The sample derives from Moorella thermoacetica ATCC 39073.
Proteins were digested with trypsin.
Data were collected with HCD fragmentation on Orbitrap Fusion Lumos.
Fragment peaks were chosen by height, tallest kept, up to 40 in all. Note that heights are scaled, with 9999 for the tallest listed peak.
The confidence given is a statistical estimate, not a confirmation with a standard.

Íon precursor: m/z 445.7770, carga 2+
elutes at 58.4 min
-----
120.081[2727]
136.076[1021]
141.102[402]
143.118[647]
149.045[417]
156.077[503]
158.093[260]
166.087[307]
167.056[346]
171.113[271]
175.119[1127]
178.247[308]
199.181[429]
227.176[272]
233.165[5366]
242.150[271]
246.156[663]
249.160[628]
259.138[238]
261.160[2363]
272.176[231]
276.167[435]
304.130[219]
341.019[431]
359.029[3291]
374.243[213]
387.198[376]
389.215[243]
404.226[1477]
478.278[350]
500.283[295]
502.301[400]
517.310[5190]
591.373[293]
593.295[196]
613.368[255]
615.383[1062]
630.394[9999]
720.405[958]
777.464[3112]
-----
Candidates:
- LFILQTR [99%]
PTMs: none
Calculated monoisotopic mass: 889.5385 Da
Error: +1.0 ppm
Order not shown by the fragments: none
Peak annotations:
y1	175.12
y2	276.17
y3	404.23
y4	517.31
y5	630.39
y6	777.46
b2	261.16
b3	374.24
b5	615.38
y1-17	158.09
y2-17	259.14
y3-17	387.20
y4-17	500.28
y5-17	613.37
a2	233.17
int. IL-28	199.18
int. IL	227.18
int. LQ	242.15
int. FILQ	502.30
imm F	120.08